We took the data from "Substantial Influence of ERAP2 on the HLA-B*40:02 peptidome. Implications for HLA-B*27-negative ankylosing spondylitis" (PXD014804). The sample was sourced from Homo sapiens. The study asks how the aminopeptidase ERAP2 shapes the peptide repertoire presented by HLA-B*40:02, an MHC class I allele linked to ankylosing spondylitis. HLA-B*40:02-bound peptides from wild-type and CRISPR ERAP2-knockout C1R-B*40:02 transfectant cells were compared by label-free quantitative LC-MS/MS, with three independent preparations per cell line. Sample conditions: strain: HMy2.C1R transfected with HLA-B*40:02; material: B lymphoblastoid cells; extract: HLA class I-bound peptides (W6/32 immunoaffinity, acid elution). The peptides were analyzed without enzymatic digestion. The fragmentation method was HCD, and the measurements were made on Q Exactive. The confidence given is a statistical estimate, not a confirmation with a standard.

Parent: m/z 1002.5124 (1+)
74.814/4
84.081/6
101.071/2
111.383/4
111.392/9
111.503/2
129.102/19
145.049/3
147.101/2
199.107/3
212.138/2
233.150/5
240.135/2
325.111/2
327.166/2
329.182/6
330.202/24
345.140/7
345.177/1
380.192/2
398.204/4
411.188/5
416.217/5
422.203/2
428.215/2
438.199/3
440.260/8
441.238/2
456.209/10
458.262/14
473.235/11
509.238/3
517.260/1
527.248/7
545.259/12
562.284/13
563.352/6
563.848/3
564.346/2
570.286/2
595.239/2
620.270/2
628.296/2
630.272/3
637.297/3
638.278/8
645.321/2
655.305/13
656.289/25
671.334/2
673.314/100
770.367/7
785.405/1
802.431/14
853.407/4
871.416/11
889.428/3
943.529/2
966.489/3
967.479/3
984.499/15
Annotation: 233.15: y2 +TL, 330.20: y3 +P, 458.26: y4 +Q, 802.43: y7 +KSE, 329.18: b3 +AEK, 416.22: b4 +S, 545.26: b5 +E, 673.31: b6 +Q, 770.37: b7 +P, 871.42: b8 +T, 441.24: y4-NH3, 785.41: y7-NH3, 398.20: b4-H2O, 527.25: b5-H2O, 655.31: b6-H2O, 656.29: b6-NH3, 853.41: b8-H2O, 517.26: a5, 645.32: a6, 984.50: parent-H2O, 199.11: internal PT, 327.17: internal QPT, 345.14: internal SEQ, 345.18: internal EKS, 456.21: internal EQPT, 473.24: internal KSEQ, 84.08: imm. K-NH3, 101.07: imm. Q
Best candidate: AEKSEQPTL
Reliability: high, 99%
PTMs: none
Theoretical neutral mass: 1001.5029 Da
Matched intensity: 70%
Bond coverage: 7 of 8
From protein: WD repeat-containing protein 75 (WDR75, Q8IWA0)
Precursor neutral mass: 1001.505 Da